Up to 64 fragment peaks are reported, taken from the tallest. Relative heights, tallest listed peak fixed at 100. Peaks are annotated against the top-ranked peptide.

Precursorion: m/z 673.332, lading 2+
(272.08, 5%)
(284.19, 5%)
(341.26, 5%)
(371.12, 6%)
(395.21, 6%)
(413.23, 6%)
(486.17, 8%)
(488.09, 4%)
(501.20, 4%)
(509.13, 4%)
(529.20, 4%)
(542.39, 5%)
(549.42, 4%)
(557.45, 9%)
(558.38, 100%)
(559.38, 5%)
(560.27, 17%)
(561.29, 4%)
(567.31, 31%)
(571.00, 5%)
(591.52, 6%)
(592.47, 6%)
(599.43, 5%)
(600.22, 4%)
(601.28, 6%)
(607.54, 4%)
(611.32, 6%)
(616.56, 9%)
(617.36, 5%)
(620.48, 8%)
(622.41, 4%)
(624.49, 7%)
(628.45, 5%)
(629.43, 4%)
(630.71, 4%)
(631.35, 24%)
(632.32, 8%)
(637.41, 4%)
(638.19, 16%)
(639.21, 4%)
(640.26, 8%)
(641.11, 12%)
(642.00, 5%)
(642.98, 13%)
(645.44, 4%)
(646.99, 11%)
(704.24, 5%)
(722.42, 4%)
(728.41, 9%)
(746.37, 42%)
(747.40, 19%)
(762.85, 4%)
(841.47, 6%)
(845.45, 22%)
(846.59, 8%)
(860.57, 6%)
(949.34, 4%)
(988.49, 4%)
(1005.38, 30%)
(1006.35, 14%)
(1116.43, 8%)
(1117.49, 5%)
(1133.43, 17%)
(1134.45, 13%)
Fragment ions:
m/z 284.19: y2
m/z 413.23: y3
m/z 560.27: y4
m/z 631.35: y5
m/z 746.37: y6
m/z 845.45: y7
m/z 1005.38: y8
m/z 1133.43: y9
m/z 567.31: y9++
m/z 341.26: b3
m/z 501.20: b4
m/z 395.21: y3-H2O
m/z 728.41: y6-H2O
m/z 988.49: y8-NH3
m/z 1116.43: y9-NH3
m/z 558.38: y9-H2O++
m/z 561.29: y4 isotope
m/z 632.32: y5 isotope
m/z 747.40: y6 isotope
m/z 846.59: y7 isotope
m/z 1006.35: y8 isotope
m/z 1117.49: y9-NH3 isotope
m/z 1134.45: y9 isotope
Proposed sequence: LVQC(+57.02)VDAFEEK(+8.01) (confident, 99%)
Modifications: carbamidomethylation on C4 and a heavy SILAC label on K11
Cleavages seen: 8 of 10
Source protein: Myosin light chain kinase, smooth muscle (MYLK, Q15746)
Position in protein: 1521-1531
Taxon: Homo sapiens
Neutral mass: 1344.649 Da
Order taken from the database: L1-V2, E10-K11

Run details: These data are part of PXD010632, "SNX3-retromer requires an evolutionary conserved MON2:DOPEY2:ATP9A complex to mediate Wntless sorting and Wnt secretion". The sample was taken from Homo sapiens. Conditions of this sample: strain: RPE-1; material: cell lysate; extract: GFP nanotrap immunoprecipitation; silac channels: GFP (light), GFP-SNX3 (medium), GFP-SNX12 (heavy). The protein sample was treated with trypsin for digestion. Acquisition: CID on LTQ Orbitrap Velos. Fragments were measured at unit resolution, so match them within 0.5 m/z.